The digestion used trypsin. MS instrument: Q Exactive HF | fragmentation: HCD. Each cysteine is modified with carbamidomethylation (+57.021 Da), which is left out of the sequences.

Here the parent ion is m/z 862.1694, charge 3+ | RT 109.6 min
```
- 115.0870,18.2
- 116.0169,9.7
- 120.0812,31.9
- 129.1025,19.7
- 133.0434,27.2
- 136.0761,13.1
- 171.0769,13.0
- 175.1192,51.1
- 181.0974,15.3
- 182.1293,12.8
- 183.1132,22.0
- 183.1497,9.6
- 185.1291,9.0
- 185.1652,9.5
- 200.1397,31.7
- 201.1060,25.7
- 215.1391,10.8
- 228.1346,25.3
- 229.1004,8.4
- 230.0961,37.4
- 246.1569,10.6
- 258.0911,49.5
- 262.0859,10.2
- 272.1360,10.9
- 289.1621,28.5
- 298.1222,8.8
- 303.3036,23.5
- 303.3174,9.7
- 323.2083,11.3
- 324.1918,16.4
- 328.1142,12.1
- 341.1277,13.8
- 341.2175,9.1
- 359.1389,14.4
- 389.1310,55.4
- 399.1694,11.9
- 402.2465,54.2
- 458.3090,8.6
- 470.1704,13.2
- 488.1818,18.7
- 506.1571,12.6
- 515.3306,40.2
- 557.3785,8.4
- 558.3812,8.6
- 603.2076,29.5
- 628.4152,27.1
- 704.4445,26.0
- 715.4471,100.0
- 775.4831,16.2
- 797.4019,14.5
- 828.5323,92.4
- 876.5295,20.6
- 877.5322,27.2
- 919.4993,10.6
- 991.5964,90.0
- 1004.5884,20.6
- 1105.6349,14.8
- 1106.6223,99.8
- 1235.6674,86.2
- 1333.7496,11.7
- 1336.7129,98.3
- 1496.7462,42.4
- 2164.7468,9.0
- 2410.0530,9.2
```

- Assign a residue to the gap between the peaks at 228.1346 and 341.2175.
  With a residue mass of 113.0841, leucine or isoleucine (L/I) matches the gap of 113.0829.

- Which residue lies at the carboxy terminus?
  Arginine [R].

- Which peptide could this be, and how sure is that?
  * QVLAAIVEKEAVDLTQTAFVVIAR (confidence 0.99)

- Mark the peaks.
  y1+ 175.1192, y2+ 246.1569, y4+ 458.3090, y5+ 557.3785, y6+ 704.4445, y7+ 775.4831, y8+ 876.5295, y9+ 1004.5884, y10+ 1105.6349, y12+ 1333.7496, b2+ 228.1346, b3+ 341.2175, b3-H2O+ 323.2083, b3-NH3+ 324.1918, a2+ 200.1397, imm. F 120.0812
Probably mixed in: MPCTEDYLSLILNR [z=2] - b2+ 229.1004, y2+ 289.1621, b3+ 389.1310, y3+ 402.2465, y4+ 515.3306, y5+ 628.4152, y6+ 715.4471, y7+ 828.5323, y8+ 991.5964, y9+ 1106.6223, y10+ 1235.6674, y11+ 1336.7129, y12+ 1496.7462